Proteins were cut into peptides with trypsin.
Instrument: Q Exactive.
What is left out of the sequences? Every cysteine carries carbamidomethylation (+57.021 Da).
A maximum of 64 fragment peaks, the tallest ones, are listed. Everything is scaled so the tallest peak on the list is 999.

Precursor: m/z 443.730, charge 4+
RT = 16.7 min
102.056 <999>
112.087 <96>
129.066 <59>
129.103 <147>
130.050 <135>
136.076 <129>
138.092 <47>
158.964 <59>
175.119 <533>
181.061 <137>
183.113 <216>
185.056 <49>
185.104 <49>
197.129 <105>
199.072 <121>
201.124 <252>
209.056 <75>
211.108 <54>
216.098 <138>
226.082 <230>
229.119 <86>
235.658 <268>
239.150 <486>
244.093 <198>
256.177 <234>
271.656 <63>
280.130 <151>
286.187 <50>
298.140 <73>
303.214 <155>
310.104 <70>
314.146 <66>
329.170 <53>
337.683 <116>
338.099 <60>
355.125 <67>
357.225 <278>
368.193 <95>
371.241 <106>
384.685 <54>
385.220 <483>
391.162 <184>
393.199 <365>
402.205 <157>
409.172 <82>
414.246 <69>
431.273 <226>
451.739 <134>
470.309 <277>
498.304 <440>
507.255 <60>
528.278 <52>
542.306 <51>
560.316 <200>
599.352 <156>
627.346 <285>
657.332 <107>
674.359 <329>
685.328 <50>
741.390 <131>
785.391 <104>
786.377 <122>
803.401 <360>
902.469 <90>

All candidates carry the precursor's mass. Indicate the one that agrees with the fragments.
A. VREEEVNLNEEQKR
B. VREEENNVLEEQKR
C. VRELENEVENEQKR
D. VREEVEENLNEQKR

VRELENEVENEQKR, candidate C. The matched b and y ions number 8 for A, 6 for B, 15 for C and 8 for D.

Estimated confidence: 0.99
Peak identities: y1 175.12; y2 303.21; y3 431.27; y4 560.32; y5 674.36; y5 2+ 337.68; y6 803.40; y6 2+ 402.21; y7 902.47; y7 2+ 451.74; b2 256.18; b3 385.22; b4 498.30; b5 627.35; b6 741.39; y2-NH3 286.19; y3-NH3 414.25; y4-H2O 542.31; y4-H2O 2+ 271.66; y5-NH3 657.33; y5-NH3 2+ 329.17; y6-H2O 785.39; y6-NH3 786.38; y6-H2O 2+ 393.20; y8-H2O 2+ 507.26; b2-NH3 239.15; b3-NH3 368.19; a3 357.23; a4 470.31; a5 599.35; internal-EV-CO 201.12; internal-EV-H2O 211.11; internal-EN-CO 216.10; internal-EN-H2O 226.08; internal-EV 229.12; internal-EN 244.09; internal-RELE 528.28; imm(E) 102.06; imm(R-NH3) 112.09